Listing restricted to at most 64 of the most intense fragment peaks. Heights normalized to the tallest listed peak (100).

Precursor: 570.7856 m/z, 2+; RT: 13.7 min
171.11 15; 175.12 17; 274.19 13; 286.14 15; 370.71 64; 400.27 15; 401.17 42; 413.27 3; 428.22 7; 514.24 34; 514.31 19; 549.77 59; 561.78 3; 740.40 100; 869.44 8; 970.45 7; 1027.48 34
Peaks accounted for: 175.12: y1 +R, 400.27: y3 +PK, 514.31: y4 +N, 740.40: y6 +PE, 370.71: y6²⁺, 428.22: y7²⁺ +D, 970.45: y8 +D, 1027.48: y9 +G, 514.24: y9²⁺, 171.11: b2 +IG, 286.14: b3 +D, 401.17: b4 +D, 561.78: parent-H2O²⁺
Hits:
* IGDDPENPKR - near certain, 99%
Mods: none; Molecular formula: C47H77N15O18; Calculated monoisotopic mass: 1139.5571 Da; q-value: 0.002; Observed mass: 1139.557 Da

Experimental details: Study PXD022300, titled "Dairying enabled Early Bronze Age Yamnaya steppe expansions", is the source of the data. Ancient dental calculus from individuals of the western Eurasian steppe, from the Eneolithic to the Late Bronze Age, was analysed by shotgun palaeoproteomics. The aim was to detect dietary milk proteins and their animal source, and to test whether dairying began at the start of the Early Bronze Age. Each run is one individual's calculus extract. Experimental condition: organism: Homo sapiens; material: dental calculus (ancient). Digestion protease: trypsin. Tandem mass spectra were obtained on Q Exactive HF.